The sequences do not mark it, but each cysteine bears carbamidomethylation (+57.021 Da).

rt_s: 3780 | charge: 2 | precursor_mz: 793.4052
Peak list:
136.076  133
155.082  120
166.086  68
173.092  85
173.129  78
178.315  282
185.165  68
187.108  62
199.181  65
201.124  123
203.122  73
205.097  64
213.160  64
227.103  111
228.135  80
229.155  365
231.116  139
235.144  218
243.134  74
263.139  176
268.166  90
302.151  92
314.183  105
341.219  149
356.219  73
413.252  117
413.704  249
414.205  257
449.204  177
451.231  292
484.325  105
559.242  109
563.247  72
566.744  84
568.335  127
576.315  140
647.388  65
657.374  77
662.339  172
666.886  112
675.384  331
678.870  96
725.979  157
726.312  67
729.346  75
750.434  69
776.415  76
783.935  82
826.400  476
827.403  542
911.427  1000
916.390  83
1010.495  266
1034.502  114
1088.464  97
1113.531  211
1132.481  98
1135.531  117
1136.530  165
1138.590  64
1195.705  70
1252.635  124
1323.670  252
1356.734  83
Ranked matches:
#1 YVAGGKVPTFDERF (confidence 99%)
Mods: none
Molecular formula: C74H108N18O21
Precursor mass error: +1.4 ppm
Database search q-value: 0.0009
Source protein: Beta-1,4-glucuronyltransferase 1 (B4GAT1, O43505)
Taxon: Homo sapiens
Neutral mass: 1584.796 Da
Residues the ladder does not order: Y1-V2, P8-D11, E12-R13
Peak annotations:
136.076	immonium Y
166.086	y1
228.135	int VAG
235.144	a2
263.139	b2
314.183	int AGGK
451.231	y3
576.315	b6
647.388	a7
657.374	b7-H2O
662.339	y12++
675.384	b7
911.427	y7
1010.495	y8
1138.590	y9
1252.635	y11
1323.670	y12

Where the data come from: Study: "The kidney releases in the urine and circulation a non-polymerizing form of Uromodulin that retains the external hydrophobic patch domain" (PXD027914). The sample analysed here came from Homo sapiens. Sample conditions: method: Orbitrap Fusion Lumos, chymotrypsin digest, EThcD. The peptides come from proteins digested with chymotrypsin. Fragmented by HCD.